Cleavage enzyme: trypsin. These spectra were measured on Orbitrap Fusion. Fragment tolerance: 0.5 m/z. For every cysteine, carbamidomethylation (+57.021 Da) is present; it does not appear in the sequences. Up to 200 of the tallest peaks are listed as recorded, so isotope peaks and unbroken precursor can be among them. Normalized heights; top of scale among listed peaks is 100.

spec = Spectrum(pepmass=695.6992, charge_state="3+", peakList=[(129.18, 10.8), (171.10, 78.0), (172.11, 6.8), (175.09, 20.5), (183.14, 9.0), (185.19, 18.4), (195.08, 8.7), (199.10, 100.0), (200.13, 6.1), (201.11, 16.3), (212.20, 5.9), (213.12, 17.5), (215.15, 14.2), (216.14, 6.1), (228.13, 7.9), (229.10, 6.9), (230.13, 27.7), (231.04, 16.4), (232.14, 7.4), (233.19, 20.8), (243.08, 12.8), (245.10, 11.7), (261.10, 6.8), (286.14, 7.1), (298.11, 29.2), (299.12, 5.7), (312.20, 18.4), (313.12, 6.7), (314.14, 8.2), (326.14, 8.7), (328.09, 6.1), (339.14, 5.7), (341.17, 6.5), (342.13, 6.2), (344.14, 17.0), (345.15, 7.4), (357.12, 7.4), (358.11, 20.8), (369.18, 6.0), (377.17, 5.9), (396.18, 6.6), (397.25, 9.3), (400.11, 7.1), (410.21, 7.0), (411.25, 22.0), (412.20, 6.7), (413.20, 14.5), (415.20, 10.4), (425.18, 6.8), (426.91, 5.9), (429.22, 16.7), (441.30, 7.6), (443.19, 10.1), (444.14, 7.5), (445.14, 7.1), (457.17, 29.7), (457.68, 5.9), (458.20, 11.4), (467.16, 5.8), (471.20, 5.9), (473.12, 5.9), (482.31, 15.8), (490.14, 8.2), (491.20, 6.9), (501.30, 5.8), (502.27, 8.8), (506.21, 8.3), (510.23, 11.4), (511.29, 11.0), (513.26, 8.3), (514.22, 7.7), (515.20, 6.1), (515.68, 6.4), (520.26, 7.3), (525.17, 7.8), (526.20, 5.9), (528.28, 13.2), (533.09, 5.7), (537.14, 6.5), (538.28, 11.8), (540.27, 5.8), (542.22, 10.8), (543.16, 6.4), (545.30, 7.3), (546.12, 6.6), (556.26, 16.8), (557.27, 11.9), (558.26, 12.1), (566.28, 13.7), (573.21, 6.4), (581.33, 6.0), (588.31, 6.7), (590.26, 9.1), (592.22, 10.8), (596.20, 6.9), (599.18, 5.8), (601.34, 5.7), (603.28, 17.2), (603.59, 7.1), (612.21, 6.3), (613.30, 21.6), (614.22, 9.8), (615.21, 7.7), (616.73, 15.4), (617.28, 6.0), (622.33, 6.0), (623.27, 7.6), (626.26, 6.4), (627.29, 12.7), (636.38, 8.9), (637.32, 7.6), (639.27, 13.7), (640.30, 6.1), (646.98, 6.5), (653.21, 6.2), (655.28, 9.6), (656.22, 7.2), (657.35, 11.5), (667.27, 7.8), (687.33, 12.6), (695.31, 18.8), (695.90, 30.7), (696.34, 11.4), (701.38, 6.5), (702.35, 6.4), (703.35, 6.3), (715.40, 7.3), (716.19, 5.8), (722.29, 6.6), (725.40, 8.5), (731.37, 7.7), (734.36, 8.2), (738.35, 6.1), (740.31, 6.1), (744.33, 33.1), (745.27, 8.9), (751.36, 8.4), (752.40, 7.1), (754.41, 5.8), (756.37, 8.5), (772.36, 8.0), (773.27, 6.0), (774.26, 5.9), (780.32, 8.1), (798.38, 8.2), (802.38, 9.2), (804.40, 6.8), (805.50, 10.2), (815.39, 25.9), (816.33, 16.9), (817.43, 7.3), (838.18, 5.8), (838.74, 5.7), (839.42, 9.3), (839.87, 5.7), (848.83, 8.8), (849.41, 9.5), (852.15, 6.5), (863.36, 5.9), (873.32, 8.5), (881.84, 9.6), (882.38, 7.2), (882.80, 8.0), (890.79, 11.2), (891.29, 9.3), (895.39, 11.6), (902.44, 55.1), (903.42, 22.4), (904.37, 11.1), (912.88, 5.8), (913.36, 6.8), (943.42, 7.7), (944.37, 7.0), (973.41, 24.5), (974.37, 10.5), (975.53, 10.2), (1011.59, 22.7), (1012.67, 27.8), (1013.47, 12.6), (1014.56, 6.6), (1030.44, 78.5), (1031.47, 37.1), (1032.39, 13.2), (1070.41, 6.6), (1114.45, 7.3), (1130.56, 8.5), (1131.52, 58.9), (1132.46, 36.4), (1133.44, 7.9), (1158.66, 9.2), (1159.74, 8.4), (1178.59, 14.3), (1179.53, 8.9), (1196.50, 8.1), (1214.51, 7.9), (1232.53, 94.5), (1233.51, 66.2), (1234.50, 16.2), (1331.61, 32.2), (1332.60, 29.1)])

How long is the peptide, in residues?
Residues: 20.

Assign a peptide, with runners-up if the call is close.
1) VVVLEDVVTTGASAMMAVHR (high, 99%)

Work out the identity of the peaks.
y1 = 175.09; y2 = 312.20; y4 = 482.31; y5 = 613.30; y6 = 744.33; y7 = 815.39; y8 = 902.44; y9 = 973.41; y10 = 1030.44; y10++ = 515.68; y11 = 1131.52; y11++ = 566.28; y12 = 1232.53; y12++ = 616.73; y13 = 1331.61; b2 = 199.10; b3 = 298.11; b5 = 540.27; b6 = 655.28; b7 = 754.41; b10++ = 528.28; b16++ = 802.38; y7-NH3 = 798.38; a2 = 171.10; y3 or b4 = 411.25; y5 isotope = 614.22; y6 isotope = 745.27; y7 isotope = 816.33; y8 isotope = 903.42; y9 isotope = 974.37; y10 isotope = 1031.47; y11 isotope = 1132.46; y12 isotope = 1233.51; y13 isotope = 1332.60

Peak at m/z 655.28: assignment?
m/z 655.28 is b6: the first 6 residues (VVVLED), charge 1+.